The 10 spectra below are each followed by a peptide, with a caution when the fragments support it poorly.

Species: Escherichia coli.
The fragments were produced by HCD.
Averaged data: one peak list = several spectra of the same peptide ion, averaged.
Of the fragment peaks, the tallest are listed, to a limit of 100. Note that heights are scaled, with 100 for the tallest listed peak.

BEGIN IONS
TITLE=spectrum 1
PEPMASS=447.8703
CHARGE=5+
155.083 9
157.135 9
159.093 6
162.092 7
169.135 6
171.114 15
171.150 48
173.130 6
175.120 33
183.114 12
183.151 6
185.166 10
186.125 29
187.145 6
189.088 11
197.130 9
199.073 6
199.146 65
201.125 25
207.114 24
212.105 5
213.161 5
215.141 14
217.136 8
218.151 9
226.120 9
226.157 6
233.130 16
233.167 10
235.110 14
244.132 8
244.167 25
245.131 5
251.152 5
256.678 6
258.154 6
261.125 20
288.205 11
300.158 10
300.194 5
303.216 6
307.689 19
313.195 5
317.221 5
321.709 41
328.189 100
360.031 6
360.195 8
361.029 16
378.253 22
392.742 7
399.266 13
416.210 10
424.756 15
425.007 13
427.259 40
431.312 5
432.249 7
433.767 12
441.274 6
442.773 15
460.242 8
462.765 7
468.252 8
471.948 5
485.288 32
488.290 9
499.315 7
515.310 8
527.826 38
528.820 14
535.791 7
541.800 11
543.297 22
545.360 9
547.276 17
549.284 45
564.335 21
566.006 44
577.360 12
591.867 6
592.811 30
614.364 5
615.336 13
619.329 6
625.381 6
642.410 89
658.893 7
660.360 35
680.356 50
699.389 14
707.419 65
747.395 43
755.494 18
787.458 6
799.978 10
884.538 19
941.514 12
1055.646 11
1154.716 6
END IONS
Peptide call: VVEVIPGKPYVGLELPNKKR
Estimated probability: 99%
Protein: DNA translocase FtsK (ftsK, P46889)
Protein positions: 924-943
Assignments: 175.120 y1+, 303.216 y2+, 431.312 y3+, 545.360 y4+, 642.410 y5+, 321.709 y5++, 755.494 y6+, 378.253 y6++, 884.538 y7+, 442.773 y7++, 499.315 y8++, 527.826 y9++, 577.360 y10++, 658.893 y11++, 707.419 y12++, 471.948 y12+++, 799.978 y14++, 566.006 y15+++, 199.146 b2+, 328.189 b3+, 427.259 b4+, 625.381 y5-NH3+, 313.195 y5-NH3++, 433.767 y7-H2O++, 171.150 a2+, 300.194 a3+, 399.266 a4+, 155.083 int. PG, 171.114 int. GL, 185.166 int. VI-CO, 186.125 int. GK, 212.105 int. PN, 213.161 int. VI, 226.157 int. KP, 233.130 int. PY-CO, 261.125 int. PY, 300.158 int. GLE, 360.195 int. PYV, 441.274 int. VEVI, 488.290 int. KPYV, 543.297 int. PGKPY

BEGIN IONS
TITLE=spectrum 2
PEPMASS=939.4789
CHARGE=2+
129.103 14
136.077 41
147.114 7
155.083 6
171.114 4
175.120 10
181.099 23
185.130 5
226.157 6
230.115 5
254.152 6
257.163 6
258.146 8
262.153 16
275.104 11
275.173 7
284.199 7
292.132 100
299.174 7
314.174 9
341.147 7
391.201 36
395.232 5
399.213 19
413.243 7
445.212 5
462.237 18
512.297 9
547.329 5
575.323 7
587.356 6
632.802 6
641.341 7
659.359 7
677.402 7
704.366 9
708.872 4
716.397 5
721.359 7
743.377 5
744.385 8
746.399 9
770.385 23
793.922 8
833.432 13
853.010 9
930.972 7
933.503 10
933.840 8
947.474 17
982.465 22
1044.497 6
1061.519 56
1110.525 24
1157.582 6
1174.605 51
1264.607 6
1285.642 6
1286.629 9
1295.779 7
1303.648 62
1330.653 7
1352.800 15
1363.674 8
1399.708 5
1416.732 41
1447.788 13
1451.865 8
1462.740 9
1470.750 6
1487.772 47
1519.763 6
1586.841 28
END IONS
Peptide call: YQVALEINNSSFLHSR
Estimated probability: 99%
Assignments: 175.120 y1+, 262.153 y2+, 399.213 y3+, 512.297 y4+, 746.399 y6+, 833.432 y7+, 947.474 y8+, 1061.519 y9+, 1174.605 y10+, 1303.648 y11+, 1416.732 y12+, 708.872 y12++, 1487.772 y13+, 744.385 y13++, 1586.841 y14+, 793.922 y14++, 292.132 b2+, 391.201 b3+, 462.237 b4+, 575.323 b5+, 704.366 b6+, 1044.497 y9-NH3+, 1157.582 y10-NH3+, 1285.642 y11-H2O+, 1286.629 y11-NH3+, 1399.708 y12-NH3+, 1470.750 y13-NH3+, 275.104 b2-NH3+, 445.212 b4-NH3+, 1462.740 b13-NH3+, 547.329 a5+, 930.972 precursor-NH3++, 171.114 int. VA, 185.130 int. AL, 284.199 int. VAL, 299.174 int. QVA, 314.174 int. ALE, 413.243 int. VALE, 136.077 Imm-Y

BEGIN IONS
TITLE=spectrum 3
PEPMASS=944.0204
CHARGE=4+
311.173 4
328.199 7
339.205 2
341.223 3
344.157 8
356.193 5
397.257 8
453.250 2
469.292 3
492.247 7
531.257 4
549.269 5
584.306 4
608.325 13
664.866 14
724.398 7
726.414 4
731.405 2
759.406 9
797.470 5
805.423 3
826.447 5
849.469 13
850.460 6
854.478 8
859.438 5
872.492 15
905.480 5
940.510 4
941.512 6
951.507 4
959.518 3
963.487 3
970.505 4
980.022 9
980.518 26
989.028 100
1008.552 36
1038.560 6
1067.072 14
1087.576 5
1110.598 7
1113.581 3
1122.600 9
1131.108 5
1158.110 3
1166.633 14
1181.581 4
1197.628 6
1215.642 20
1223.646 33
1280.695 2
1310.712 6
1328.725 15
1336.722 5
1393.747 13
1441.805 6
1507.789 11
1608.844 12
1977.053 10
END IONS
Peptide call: YAGSLGPLLSQQLIAKGVPASLTNGINTPDSQIAHLK
Estimated probability: 98%
Assignments: 397.257 y3+, 1008.552 y9+, 1223.646 y11+, 1336.722 y12+, 1393.747 y13+, 1507.789 y14+, 1608.844 y15+, 940.510 y18++, 1977.053 y19+, 989.028 y19++, 1038.560 y20++, 1067.072 y21++, 1131.108 y22++, 1166.633 y23++, 492.247 b5+, 549.269 b6+, 759.406 b8+, 872.492 b9+, 959.518 b10+, 1087.576 b11+, 1215.642 b12+, 1328.725 b13+, 1441.805 b14+, 980.022 y19-H2O++, 980.518 y19-NH3++, 1122.600 y22-NH3++, 531.257 b6-H2O+, 854.478 b9-H2O+, 941.512 b10-H2O+, 1197.628 b12-H2O+, 1310.712 b13-H2O+, 731.405 a8+, 344.157 int. SQQ, 584.306 int. PASLTN

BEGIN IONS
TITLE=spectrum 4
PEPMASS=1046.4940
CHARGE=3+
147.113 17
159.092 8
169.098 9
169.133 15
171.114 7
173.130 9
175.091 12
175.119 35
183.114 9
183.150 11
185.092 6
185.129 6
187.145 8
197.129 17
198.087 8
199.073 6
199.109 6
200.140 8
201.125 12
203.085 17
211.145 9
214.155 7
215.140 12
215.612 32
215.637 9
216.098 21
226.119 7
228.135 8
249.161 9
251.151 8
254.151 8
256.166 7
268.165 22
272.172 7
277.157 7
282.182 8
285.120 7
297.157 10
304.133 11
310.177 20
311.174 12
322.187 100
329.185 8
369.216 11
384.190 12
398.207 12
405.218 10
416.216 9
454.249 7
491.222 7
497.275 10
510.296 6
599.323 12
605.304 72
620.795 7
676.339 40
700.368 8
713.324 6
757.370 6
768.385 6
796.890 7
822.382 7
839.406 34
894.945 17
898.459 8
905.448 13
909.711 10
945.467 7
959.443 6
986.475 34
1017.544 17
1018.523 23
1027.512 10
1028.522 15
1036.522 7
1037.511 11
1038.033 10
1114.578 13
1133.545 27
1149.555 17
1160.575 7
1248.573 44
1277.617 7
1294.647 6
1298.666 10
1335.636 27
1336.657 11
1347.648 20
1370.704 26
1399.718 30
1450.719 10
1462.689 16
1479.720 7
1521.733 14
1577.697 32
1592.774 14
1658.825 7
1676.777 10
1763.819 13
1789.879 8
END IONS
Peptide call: YLQLC[+57.0215]AEQN[+0.9840]MQVC[+57.0215]VPSTPAQVYHMLR
Estimated probability: 75%
Alternatives: YLQLC[+57.0215]AEQNMQ[+0.9840]VC[+57.0215]VPSTPAQVYHMLR 5%; YLQLC[+57.0215]AEQ[+0.9840]NMQVC[+57.0215]VPSTPAQVYHMLR 5%
The site of the modification is ambiguous.
Protein: 2-oxoglutarate dehydrogenase E1 component (sucA, P0AFG3)
Protein positions: 737-762
Assignments (first sequence): 175.119 y1+, 1017.544 y8+, 1114.578 y9+, 1399.718 y12+, 700.368 y12++, 1658.825 y14+, 277.157 b2+, 405.218 b3+, 599.323 y10-H2O++, 249.161 a2+

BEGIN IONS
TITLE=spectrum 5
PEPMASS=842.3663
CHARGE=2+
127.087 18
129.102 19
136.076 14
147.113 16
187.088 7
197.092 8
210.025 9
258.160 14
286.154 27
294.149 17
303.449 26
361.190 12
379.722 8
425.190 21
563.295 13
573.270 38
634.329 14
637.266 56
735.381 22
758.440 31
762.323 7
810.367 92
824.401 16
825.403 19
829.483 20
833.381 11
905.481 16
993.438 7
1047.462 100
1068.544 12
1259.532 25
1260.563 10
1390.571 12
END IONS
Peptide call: VWFDNRNDPDMM[+15.9949]K
Estimated probability: 85%
Alternatives: something else 15%
Protein: Penicillin-binding protein activator LpoA (lpoA, P45464)
Protein positions: 210-222
Assignments: 147.113 y1+, 294.149 y2+, 425.190 y3+, 637.266 y5+, 286.154 b2+, 1047.462 b8+, 1259.532 b10+, 1390.571 b11+, 129.102 y1-H2O+, 361.190 y3-CH4SO+, 573.270 y5-CH4SO+, 258.160 a2+, 810.367 precursor-CH4SO++, 833.381 precursor-H2O++

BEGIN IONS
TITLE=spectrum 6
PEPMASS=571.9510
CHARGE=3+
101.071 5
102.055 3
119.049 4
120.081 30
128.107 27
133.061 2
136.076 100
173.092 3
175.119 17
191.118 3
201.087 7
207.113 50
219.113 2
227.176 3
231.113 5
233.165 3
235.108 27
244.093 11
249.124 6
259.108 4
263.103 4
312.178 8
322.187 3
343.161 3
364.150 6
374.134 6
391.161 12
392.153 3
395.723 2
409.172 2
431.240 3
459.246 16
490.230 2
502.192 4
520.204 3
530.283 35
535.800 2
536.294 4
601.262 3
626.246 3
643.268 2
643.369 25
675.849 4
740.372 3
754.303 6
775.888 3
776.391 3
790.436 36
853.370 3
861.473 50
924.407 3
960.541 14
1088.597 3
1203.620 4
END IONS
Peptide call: YAEFDQVAFLAFHR
Estimated probability: 99%
Assignments: 175.119 y1+, 312.178 y2+, 459.246 y3+, 530.283 y4+, 643.369 y5+, 322.187 y5++, 790.436 y6+, 395.723 y6++, 861.473 y7+, 431.240 y7++, 960.541 y8+, 1088.597 y9+, 1203.620 y10+, 675.849 y11++, 740.372 y12++, 775.888 y13++, 235.108 b2+, 364.150 b3+, 626.246 b5+, 754.303 b6+, 853.370 b7+, 924.407 b8+, 536.294 y9-NH3++, 207.113 a2+, 173.092 int. AE-CO, 191.118 int. AF-CO, 201.087 int. AE, 219.113 int. AF, 244.093 int. DQ, 263.103 int. FD, 343.161 int. DQV, 391.161 int. FDQ, 490.230 int. FDQV, 520.204 int. EFDQ, 101.071 Imm-Q, 102.055 Imm-E, 120.081 Imm-F, 136.076 Imm-Y, 776.391 y13++ iso1

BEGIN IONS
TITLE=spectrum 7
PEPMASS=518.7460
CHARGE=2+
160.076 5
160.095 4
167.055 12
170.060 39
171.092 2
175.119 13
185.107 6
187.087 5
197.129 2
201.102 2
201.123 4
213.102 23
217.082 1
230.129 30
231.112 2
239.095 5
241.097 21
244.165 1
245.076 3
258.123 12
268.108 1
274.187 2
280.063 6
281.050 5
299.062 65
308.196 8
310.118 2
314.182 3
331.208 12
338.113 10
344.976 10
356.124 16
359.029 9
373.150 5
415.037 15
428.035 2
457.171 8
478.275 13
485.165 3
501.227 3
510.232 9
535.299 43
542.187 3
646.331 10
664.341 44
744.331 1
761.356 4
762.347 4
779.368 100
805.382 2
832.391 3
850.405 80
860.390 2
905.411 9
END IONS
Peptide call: WADEGFGVR
Estimated probability: 99%
Protein: Hydrogenase 1 maturation protease (hyaD, P19930)
Protein positions: 16-24
Assignments: 175.119 y1+, 274.187 y2+, 331.208 y3+, 478.275 y4+, 535.299 y5+, 664.341 y6+, 779.368 y7+, 850.405 y8+, 258.123 b2+, 373.150 b3+, 314.182 y3-NH3+, 646.331 y6-H2O+, 761.356 y7-H2O+, 762.347 y7-NH3+, 832.391 y8-H2O+, 230.129 a2+, 510.232 precursor-NH3++, 217.082 int. DE-CO, 245.076 int. DE

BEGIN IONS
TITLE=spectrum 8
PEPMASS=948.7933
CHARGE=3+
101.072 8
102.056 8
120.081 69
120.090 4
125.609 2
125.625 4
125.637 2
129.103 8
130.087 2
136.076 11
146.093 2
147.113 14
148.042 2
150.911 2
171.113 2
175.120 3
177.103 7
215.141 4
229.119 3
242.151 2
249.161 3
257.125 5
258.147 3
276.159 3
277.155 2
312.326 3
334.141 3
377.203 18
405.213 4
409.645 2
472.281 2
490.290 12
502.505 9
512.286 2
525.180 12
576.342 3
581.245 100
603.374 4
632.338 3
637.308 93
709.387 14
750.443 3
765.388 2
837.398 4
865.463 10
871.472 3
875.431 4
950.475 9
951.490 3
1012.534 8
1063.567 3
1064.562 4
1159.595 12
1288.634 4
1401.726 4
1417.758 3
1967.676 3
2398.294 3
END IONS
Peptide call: YLQQVN[+0.9840]ESFGFELEFFDFLLTEK
Estimated probability: 98%
Protein: D-lactate dehydrogenase (ldhA, P52643)
Protein positions: 15-37
Assignments: 147.113 y1+, 276.159 y2+, 377.203 y3+, 490.290 y4+, 603.374 y5+, 750.443 y6+, 865.463 y7+, 1012.534 y8+, 1159.595 y9+, 1288.634 y10+, 1401.726 y11+, 277.155 b2+, 405.213 b3+, 632.338 b5+, 129.103 y1-H2O+, 130.087 y1-NH3+, 258.147 y2-H2O+, 472.281 y4-H2O+, 249.161 a2+, 334.141 int. GFE, 101.072 Imm-Q, 102.056 Imm-E, 120.081 Imm-F, 136.076 Imm-Y

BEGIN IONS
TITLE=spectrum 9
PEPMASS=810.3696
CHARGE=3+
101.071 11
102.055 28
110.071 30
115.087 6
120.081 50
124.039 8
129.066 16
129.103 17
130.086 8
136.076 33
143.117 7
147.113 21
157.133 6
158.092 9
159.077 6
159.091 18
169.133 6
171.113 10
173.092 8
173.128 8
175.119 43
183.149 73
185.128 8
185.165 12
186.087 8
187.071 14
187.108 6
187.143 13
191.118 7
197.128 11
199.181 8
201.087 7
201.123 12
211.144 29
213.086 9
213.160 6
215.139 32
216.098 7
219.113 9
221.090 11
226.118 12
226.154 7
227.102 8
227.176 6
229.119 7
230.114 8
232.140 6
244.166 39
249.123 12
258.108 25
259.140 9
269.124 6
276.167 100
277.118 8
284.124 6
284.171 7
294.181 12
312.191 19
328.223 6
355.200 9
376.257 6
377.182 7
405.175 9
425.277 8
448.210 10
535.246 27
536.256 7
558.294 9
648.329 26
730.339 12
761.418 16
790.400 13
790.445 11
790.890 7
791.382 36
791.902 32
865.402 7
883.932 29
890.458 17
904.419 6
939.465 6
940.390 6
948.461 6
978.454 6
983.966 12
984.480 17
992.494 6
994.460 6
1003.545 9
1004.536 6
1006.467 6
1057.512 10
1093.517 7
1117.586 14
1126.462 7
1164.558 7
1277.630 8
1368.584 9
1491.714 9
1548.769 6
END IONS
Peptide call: AGEFAEPIC[+57.0215]E[+79.9663]LELELLSGDTR
Estimated probability: 99%
Protein: Inorganic triphosphatase (ygiF, P30871)
Protein positions: 149-169
Assignments: 175.119 y1+, 276.167 y2+, 448.210 y4+, 535.246 y5+, 648.329 y6+, 761.418 y7+, 890.458 y8+, 1003.545 y9+, 129.066 b2+, 258.108 b3+, 405.175 b4+, 158.092 y1-NH3+, 259.140 y2-NH3+, 216.098 y4-NH3++, 904.419 y15-NH3++, 101.071 a2+, 230.114 a3+, 377.182 a4+, 102.055 Imm-E, 120.081 Imm-F, 536.256 y5+ iso1, 1004.536 y9+ iso1

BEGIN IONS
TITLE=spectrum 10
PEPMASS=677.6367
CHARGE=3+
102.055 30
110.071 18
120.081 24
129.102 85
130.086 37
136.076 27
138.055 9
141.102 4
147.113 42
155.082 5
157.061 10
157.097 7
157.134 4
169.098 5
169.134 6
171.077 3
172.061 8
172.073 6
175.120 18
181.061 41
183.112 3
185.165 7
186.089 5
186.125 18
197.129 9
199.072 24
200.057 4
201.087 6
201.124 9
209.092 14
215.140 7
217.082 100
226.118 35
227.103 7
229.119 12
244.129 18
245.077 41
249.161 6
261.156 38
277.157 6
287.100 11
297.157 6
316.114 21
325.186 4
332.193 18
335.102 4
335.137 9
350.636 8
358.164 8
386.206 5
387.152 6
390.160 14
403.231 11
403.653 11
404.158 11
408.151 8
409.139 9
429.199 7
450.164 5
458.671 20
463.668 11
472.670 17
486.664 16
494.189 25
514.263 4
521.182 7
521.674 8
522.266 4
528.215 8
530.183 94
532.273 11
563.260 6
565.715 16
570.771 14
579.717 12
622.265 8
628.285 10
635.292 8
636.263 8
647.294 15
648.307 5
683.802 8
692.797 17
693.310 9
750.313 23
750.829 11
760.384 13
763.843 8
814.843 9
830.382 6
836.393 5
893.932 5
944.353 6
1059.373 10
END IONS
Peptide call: DEDGNYLVDVILDEAANK + a potassium ion in place of a proton (+37.956 Da) (site open)
Estimated probability: 99%
Protein: 6-phosphogluconate dehydrogenase, decarboxylating (gnd, P00350)
Protein positions: 243-260
Assignments: 147.113 y1+, 261.156 y2+, 332.193 y3+, 403.231 y4+, 532.273 y5+, 647.294 y6+, 760.384 y7+, 245.077 b2+, 1059.373 b9+, 129.102 y1-H2O+, 130.086 y1-NH3+, 244.129 y2-NH3+, 386.206 y4-NH3+, 514.263 y5-H2O+, 217.082 a2+, 316.114 int. DEA, 335.137 int. GNY, 358.164 int. LDE, 387.152 int. DEAA, 429.199 int. LDEA, 102.055 Imm-E, 136.076 Imm-Y, 648.307 y6+ iso1